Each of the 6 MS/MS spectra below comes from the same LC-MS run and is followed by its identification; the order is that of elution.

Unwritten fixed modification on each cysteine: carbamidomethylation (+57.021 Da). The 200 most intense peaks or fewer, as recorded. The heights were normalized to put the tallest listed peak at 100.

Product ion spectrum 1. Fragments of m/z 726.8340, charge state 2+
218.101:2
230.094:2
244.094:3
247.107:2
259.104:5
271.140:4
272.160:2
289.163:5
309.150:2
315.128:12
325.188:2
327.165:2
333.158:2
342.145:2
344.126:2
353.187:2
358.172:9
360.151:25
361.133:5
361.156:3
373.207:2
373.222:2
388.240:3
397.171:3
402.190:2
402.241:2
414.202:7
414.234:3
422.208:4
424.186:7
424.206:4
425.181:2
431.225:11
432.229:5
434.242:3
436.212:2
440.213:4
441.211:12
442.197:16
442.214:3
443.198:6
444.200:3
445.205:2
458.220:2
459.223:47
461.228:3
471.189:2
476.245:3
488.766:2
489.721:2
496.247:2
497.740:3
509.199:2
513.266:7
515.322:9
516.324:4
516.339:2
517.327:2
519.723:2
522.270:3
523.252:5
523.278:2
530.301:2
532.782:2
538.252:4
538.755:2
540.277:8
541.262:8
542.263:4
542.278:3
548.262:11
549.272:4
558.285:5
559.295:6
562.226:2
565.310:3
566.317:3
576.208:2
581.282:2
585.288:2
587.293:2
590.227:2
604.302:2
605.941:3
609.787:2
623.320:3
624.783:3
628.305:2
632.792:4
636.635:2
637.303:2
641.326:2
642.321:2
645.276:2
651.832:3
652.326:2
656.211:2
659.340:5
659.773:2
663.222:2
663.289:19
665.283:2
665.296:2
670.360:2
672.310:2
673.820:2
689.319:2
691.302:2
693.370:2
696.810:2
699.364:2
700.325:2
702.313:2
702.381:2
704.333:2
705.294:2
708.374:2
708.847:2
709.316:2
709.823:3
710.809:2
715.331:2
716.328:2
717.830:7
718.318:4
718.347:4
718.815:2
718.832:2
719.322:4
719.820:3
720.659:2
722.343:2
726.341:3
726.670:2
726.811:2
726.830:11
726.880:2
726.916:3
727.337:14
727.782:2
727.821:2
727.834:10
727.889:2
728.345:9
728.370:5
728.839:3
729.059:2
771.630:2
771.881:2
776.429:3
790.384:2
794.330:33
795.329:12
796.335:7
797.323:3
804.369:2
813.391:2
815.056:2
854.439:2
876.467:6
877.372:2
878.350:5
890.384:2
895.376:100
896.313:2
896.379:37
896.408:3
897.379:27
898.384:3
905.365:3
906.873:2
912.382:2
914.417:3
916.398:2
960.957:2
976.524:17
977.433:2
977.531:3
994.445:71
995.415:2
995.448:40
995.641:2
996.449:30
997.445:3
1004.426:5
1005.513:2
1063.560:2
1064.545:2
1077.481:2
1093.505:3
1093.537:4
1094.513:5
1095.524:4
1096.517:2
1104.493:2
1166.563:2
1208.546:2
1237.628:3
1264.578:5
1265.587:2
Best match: TSGNVVTMDCVNR
Probability correct: 99%
Matched peaks:
y2: 289.163
y4: 548.262
y5: 663.289
y6: 794.330
y7: 895.376
y8: 994.445
y9: 1093.505
y11: 1264.578
y11++: 632.792
b4: 360.151
b5: 459.223
b6: 558.285
b7: 659.340
b8: 790.384
y5-H2O: 645.276
y7-H2O: 877.372
y7-NH3: 878.350
y9-H2O++: 538.252
b4-H2O: 342.145
b5-H2O: 441.211
b5-NH3: 442.197
b6-H2O: 540.277
b6-NH3: 541.262
b7-H2O: 641.326
a5: 431.225
prec-H2O++: 717.830
prec-NH3++: 718.318
prec++: 726.830
SGN internal: 259.104
GNV internal: 271.140
SGNV internal: 358.172
NVVT internal: 414.234
b4 isotope: 361.156
a5 isotope: 432.229
b5-H2O isotope: 442.214
b5-NH3 isotope: 443.198
b5-NH3 2nd isotope: 444.200
b5-NH3 3rd isotope: 445.205
y9-H2O++ isotope: 538.755
b6-NH3 isotope: 542.263
prec-NH3++ isotope: 718.815
prec++ isotope: 727.337
prec++ 2nd isotope: 727.834
y6 isotope: 795.329
y6 2nd isotope: 796.335
y7 isotope: 896.379
y7 2nd isotope: 897.379
y7 3rd isotope: 898.384
y8 isotope: 995.448
y8 2nd isotope: 996.449
y8 3rd isotope: 997.445
y11 isotope: 1265.587

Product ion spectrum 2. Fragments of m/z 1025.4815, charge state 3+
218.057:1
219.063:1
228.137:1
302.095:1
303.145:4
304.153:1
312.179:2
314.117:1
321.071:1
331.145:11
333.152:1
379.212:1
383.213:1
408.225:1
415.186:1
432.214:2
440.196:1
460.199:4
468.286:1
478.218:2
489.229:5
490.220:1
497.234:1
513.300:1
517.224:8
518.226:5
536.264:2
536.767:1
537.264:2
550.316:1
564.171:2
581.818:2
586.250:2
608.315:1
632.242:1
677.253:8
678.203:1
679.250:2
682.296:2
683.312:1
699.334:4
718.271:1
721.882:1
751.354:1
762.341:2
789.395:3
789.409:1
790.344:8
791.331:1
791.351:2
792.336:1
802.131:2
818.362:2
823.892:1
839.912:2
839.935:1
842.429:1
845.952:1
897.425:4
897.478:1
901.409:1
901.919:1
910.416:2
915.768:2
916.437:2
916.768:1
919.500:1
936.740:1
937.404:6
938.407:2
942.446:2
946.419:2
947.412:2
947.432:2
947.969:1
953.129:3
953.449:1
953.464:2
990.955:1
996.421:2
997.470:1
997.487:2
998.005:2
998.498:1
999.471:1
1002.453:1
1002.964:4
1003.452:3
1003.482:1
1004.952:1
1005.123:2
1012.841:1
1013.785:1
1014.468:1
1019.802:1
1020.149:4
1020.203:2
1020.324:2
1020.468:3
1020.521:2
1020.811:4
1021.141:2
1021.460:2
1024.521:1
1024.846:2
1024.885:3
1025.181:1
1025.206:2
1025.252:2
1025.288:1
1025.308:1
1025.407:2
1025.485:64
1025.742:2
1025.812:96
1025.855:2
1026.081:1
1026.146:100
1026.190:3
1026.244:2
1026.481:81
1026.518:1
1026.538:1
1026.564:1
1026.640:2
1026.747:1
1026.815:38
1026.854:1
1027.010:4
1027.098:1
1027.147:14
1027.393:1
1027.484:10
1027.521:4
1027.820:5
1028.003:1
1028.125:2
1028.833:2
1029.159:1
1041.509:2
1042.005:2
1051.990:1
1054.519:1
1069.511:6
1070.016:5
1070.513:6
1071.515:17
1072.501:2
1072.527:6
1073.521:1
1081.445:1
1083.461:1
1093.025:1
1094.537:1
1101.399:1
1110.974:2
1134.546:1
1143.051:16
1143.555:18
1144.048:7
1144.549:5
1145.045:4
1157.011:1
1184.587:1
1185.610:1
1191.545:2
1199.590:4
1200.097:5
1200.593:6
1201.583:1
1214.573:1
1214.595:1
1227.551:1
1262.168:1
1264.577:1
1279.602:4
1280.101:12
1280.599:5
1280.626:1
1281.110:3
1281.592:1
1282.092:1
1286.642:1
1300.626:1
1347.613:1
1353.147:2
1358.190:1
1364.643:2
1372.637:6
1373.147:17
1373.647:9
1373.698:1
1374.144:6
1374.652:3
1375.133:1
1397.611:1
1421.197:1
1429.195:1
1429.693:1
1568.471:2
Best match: CGIWCIFGSTVDTHQQIPGCFNIAHR
Probability correct: 99%
Matched peaks:
y2: 312.179
y3: 383.213
y6++: 379.212
y9: 1071.515
y9++: 536.264
y10: 1184.587
y13++: 789.395
y14++: 839.912
y15++: 897.425
y17++: 997.487
y19++: 1069.511
y20++: 1143.051
y21++: 1199.590
y22++: 1279.602
y23++: 1372.637
y24++: 1429.195
y24+++: 953.129
b2: 218.057
b3: 331.145
b4: 517.224
b5: 677.253
b6: 790.344
b7: 937.404
b9: 1081.445
b17++: 1002.453
y20-NH3++: 1134.546
b24-H2O++: 1373.147
a3: 303.145
a4: 489.229
a6: 762.341
prec-NH3+++: 1019.802
IWC internal: 460.199
b4 isotope: 518.226
y9++ isotope: 536.767
b6 isotope: 791.351
b7 isotope: 938.407
y24+++ isotope: 953.464
y19++ isotope: 1070.016
y19++ 2nd isotope: 1070.513
y9 isotope: 1072.527
y9 2nd isotope: 1073.521
y20++ isotope: 1143.555
y20++ 2nd isotope: 1144.048
y20++ 3rd isotope: 1144.549
y21++ isotope: 1200.097
y21++ 2nd isotope: 1200.593
y22++ isotope: 1280.101
y22++ 2nd isotope: 1280.599
y22++ 3rd isotope: 1281.110
b24-H2O++ isotope: 1373.647
b24-H2O++ 2nd isotope: 1374.144
b24-H2O++ 3rd isotope: 1374.652
y24++ isotope: 1429.693

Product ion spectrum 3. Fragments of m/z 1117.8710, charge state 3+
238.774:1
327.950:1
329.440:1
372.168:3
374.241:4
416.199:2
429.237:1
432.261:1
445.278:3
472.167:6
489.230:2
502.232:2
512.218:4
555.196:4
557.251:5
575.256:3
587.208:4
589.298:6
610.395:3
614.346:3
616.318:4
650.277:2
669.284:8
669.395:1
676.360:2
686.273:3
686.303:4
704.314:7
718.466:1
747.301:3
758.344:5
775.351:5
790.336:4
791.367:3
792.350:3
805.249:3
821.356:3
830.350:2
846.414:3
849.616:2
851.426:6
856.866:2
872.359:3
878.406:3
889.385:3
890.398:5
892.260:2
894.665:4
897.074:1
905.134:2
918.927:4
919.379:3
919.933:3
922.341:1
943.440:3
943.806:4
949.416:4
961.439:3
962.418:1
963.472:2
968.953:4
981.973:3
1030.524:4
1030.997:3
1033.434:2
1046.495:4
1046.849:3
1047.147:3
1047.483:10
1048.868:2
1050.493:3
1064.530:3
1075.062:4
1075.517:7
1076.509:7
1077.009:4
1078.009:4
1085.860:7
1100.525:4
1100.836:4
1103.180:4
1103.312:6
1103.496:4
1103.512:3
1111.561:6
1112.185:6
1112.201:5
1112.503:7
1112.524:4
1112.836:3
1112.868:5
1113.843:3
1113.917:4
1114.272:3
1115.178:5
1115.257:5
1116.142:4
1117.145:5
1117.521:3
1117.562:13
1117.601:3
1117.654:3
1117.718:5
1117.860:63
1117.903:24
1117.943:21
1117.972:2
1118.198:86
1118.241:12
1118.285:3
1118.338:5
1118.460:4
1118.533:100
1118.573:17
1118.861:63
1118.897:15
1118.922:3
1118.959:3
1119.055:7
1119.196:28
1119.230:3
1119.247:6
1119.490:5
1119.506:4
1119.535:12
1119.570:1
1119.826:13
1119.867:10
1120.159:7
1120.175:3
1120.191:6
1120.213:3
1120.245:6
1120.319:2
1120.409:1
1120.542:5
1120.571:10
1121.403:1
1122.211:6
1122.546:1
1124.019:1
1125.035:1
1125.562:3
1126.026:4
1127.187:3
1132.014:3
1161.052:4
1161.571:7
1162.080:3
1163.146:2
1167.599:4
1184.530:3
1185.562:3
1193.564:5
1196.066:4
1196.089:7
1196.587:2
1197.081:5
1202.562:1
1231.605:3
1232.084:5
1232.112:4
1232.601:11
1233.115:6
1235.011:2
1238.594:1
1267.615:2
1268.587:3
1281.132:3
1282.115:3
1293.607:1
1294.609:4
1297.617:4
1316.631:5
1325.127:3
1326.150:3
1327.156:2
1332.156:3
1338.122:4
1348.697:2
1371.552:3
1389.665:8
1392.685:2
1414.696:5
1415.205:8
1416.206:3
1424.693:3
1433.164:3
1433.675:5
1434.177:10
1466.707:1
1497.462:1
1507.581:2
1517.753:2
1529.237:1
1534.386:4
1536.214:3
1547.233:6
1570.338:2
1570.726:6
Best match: TLASDSEWAAAVDVVGSHYVGSSIASDCAALNK
Probability correct: 90%
Matched peaks:
y3: 374.241
y4: 445.278
y7: 791.367
y8: 878.406
y13: 1293.607
y14: 1392.685
y18++: 918.927
y21++: 1075.517
y22++: 1125.035
y24++: 1196.089
y25++: 1231.605
y31+++: 1046.495
b6: 575.256
b7: 704.314
b8: 890.398
b9: 961.439
b11: 1103.496
b12: 1202.562
b26++: 1281.132
b6-H2O: 557.251
b7-H2O: 686.303
prec-NH3+++: 1112.185
prec-NH3+++ isotope: 1112.524
prec-NH3+++ 2nd isotope: 1112.868
y24++ isotope: 1196.587
y24++ 2nd isotope: 1197.081
y25++ isotope: 1232.112

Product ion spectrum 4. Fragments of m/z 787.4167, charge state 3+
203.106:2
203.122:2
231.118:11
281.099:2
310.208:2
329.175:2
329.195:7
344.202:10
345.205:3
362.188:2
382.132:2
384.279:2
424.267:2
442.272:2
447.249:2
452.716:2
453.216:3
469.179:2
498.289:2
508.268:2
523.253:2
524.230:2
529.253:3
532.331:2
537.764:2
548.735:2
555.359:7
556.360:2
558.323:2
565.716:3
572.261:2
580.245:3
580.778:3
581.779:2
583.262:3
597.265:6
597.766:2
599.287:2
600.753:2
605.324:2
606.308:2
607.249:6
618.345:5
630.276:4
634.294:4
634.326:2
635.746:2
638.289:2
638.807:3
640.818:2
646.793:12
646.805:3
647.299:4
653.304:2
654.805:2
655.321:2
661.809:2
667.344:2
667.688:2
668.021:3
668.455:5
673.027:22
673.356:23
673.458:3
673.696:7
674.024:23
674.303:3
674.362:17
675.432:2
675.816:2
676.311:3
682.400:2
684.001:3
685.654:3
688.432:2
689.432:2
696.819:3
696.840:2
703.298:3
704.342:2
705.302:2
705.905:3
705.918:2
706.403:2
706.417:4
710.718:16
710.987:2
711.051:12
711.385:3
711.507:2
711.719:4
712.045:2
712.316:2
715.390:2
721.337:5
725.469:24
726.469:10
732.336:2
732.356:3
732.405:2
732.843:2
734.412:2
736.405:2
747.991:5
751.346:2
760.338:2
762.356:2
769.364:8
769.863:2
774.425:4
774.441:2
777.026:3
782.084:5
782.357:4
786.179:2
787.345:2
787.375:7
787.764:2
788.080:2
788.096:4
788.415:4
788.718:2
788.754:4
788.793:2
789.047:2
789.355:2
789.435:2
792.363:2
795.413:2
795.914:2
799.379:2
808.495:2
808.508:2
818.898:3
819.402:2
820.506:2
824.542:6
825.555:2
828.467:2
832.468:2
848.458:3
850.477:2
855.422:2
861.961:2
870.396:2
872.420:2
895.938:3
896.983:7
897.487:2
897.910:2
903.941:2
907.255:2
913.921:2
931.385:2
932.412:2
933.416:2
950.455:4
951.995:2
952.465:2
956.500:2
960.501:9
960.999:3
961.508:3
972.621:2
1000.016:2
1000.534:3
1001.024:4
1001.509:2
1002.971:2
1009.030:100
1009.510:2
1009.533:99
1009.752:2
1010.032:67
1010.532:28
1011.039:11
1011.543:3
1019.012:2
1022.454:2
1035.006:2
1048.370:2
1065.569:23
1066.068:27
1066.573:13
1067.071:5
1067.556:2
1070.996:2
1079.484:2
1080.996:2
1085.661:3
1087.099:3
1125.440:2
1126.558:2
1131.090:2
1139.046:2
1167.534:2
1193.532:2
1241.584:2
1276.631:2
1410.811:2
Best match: VMIPQEDHPEVNFVGLIIGPR
Probability correct: 99%
Matched peaks:
y3: 329.195
y4: 442.272
y5: 555.359
y6: 668.455
y7: 725.469
y8: 824.542
y10: 1085.661
y13: 1410.811
y13++: 705.905
y14++: 774.425
y17++: 960.501
y18++: 1009.030
y18+++: 673.027
y19++: 1065.569
y19+++: 710.718
y20++: 1131.090
b2: 231.118
b3: 344.202
b8: 950.455
y4-H2O: 424.267
y17-NH3++: 951.995
y18-H2O++: 1000.016
y18-NH3++: 1000.534
b13-NH3++: 760.338
a2: 203.122
PQEDH internal: 607.249
b3 isotope: 345.205
y5 isotope: 556.360
y18+++ isotope: 673.356
y18+++ 2nd isotope: 673.696
y13++ isotope: 706.403
y19+++ isotope: 711.051
y19+++ 2nd isotope: 711.385
y19+++ 3rd isotope: 711.719
y7 isotope: 726.469
y17++ isotope: 960.999
y17++ 2nd isotope: 961.508
y18++ isotope: 1009.533
y18++ 2nd isotope: 1010.032
y18++ 3rd isotope: 1010.532
y19++ isotope: 1066.068
y19++ 2nd isotope: 1066.573
y19++ 3rd isotope: 1067.071

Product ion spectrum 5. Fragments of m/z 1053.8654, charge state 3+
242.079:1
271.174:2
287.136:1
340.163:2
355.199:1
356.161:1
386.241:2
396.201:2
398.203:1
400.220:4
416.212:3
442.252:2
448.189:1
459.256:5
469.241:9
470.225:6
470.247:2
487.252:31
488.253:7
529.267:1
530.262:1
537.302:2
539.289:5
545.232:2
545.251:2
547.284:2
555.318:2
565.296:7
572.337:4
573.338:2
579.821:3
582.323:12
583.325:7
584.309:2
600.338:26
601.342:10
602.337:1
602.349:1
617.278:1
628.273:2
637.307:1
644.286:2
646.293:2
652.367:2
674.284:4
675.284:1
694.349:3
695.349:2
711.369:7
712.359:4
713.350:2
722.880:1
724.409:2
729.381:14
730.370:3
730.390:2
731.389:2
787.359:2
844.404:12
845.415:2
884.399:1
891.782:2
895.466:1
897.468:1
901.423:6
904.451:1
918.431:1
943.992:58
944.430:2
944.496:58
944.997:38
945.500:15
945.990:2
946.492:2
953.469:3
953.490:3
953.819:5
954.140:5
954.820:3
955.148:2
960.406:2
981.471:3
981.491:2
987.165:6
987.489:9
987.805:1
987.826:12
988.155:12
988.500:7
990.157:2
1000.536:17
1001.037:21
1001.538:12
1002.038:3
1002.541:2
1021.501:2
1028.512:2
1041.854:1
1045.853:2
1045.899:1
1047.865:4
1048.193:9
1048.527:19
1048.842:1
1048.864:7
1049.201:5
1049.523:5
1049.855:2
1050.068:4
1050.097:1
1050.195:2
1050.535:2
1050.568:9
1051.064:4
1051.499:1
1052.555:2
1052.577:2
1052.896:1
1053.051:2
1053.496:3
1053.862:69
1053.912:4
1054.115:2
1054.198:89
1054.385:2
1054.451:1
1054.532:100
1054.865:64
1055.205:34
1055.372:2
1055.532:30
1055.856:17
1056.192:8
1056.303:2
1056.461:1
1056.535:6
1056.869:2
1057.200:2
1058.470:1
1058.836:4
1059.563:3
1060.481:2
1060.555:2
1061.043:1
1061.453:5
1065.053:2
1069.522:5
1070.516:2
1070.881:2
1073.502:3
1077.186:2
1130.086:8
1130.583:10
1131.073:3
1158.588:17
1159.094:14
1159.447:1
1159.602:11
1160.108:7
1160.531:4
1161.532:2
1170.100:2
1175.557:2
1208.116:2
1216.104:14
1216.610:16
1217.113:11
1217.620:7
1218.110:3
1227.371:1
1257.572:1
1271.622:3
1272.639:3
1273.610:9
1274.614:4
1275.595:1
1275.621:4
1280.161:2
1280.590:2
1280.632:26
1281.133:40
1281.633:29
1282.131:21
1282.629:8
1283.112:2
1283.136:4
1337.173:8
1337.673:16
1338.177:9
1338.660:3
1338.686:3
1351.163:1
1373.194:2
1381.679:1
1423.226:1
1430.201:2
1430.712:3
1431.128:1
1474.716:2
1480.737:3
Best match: SITNAIEDGCVIPGGGAFEIVAHQALTQYK
Probability correct: 90%
Matched peaks:
y4: 539.289
y5: 652.367
y9: 1059.563
y10++: 579.821
y17++: 895.466
y18++: 943.992
y19++: 1000.536
y20++: 1050.068
y21++: 1130.086
y22++: 1158.588
y23++: 1216.104
y24++: 1280.632
y25++: 1337.173
y28+++: 987.165
b4: 416.212
b5: 487.252
b6: 600.338
b7: 729.381
b8: 844.404
b9: 901.423
b10: 1061.453
b11: 1160.531
b12: 1273.610
y24-H2O++: 1271.622
b4-H2O: 398.203
b5-H2O: 469.241
b5-NH3: 470.225
b6-H2O: 582.323
b7-H2O: 711.369
b7-NH3: 712.359
b9-NH3: 884.399
a5: 459.256
a6: 572.337
prec-H2O+++: 1047.865
prec-NH3+++: 1048.193
prec+++: 1053.862
TNA internal: 287.136
PGGGA internal: 340.163
ITNA internal: 400.220
CVIP internal: 470.247
b5 isotope: 488.253
a6 isotope: 573.338
b6-H2O isotope: 583.325
b6 isotope: 601.342
b6 2nd isotope: 602.349
b7 isotope: 730.390
b8 isotope: 845.415
y18++ isotope: 944.496
y18++ 2nd isotope: 944.997
y18++ 3rd isotope: 945.500
y19++ isotope: 1001.037
y19++ 2nd isotope: 1001.538
y19++ 3rd isotope: 1002.038
prec-NH3+++ isotope: 1048.527
prec-NH3+++ 2nd isotope: 1048.864
prec-NH3+++ 3rd isotope: 1049.201
prec+++ isotope: 1054.198
prec+++ 2nd isotope: 1054.532
prec+++ 3rd isotope: 1054.865
y21++ isotope: 1130.583
y22++ isotope: 1159.094
y22++ 2nd isotope: 1159.602
y22++ 3rd isotope: 1160.108
b11 isotope: 1161.532
y23++ isotope: 1216.610
y23++ 2nd isotope: 1217.113
y23++ 3rd isotope: 1217.620
b12 isotope: 1274.614
b12 2nd isotope: 1275.621
y24++ isotope: 1281.133
y24++ 2nd isotope: 1281.633
y24++ 3rd isotope: 1282.131
y25++ isotope: 1337.673
y25++ 2nd isotope: 1338.177
y25++ 3rd isotope: 1338.686

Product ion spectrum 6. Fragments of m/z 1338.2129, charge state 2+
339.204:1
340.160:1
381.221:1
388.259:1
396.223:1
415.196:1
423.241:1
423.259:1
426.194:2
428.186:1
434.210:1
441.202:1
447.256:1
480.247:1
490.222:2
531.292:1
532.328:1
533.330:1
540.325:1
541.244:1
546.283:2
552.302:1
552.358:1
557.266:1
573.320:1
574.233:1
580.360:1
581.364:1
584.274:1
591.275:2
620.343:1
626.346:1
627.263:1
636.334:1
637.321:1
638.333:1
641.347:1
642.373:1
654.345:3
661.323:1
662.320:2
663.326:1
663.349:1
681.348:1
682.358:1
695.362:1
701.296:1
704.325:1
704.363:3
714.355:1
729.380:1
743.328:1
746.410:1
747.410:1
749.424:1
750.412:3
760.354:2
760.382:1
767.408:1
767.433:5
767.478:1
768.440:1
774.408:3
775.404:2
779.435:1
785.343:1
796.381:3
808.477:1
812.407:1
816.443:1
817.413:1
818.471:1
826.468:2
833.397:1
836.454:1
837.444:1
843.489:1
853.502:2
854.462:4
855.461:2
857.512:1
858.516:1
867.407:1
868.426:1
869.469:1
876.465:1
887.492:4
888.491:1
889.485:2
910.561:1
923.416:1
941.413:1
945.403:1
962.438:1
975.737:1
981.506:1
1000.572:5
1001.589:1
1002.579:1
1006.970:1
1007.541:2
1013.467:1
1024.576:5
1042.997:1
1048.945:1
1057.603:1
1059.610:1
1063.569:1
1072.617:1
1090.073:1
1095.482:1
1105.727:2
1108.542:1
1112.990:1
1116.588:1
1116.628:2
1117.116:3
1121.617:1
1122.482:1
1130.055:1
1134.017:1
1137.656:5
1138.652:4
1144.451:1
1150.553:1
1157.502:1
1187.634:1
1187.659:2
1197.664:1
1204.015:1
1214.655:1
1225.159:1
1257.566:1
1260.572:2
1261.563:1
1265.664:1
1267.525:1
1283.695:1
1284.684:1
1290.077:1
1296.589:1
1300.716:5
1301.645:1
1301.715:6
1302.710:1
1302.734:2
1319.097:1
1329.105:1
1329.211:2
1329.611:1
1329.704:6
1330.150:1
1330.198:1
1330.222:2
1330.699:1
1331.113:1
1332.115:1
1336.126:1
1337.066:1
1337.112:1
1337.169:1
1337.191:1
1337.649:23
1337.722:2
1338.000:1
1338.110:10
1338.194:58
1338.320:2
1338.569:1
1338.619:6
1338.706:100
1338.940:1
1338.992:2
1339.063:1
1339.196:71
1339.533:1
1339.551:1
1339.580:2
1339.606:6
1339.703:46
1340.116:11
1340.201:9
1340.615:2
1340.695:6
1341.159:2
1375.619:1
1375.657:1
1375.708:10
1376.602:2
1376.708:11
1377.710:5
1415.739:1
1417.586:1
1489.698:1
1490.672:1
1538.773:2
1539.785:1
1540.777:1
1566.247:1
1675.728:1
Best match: QVESPLLSGLLYPGLQALDEEYLK
Probability correct: 90%
Matched peaks:
y3: 423.259
y4: 552.302
y5: 681.348
y6: 796.381
y9: 1108.542
y12: 1375.708
y13: 1538.773
y20++: 1116.628
b6: 654.345
b7: 767.433
b8: 854.462
b10: 1024.576
b11: 1137.656
b12: 1300.716
y14-H2O++: 817.413
y23-NH3++: 1265.664
b4-H2O: 426.194
b6-H2O: 636.334
b6-NH3: 637.321
b7-H2O: 749.424
b7-NH3: 750.412
b8-H2O: 836.454
b8-NH3: 837.444
b10-NH3: 1007.541
b12-NH3: 1283.695
a8: 826.468
prec-H2O++: 1329.211
prec-NH3++: 1329.704
PGLQ internal: 396.223
PLLSGL internal: 581.364
b7 isotope: 768.440
b8 isotope: 855.461
b11 isotope: 1138.652
b12 isotope: 1301.715
b12 2nd isotope: 1302.710
prec-NH3++ isotope: 1330.198
prec-NH3++ 2nd isotope: 1330.699
y12 isotope: 1376.708
y12 2nd isotope: 1377.710
y13 isotope: 1539.785
y13 2nd isotope: 1540.777

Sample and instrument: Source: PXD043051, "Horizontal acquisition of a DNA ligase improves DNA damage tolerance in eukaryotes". Sample origin: Adineta vaga. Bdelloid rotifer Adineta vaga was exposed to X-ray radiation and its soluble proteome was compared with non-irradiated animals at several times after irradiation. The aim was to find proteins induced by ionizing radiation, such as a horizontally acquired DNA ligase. Recorded for this sample: material: whole animal soluble protein extract. Protease for the digest: trypsin. Measured on timsTOF Pro.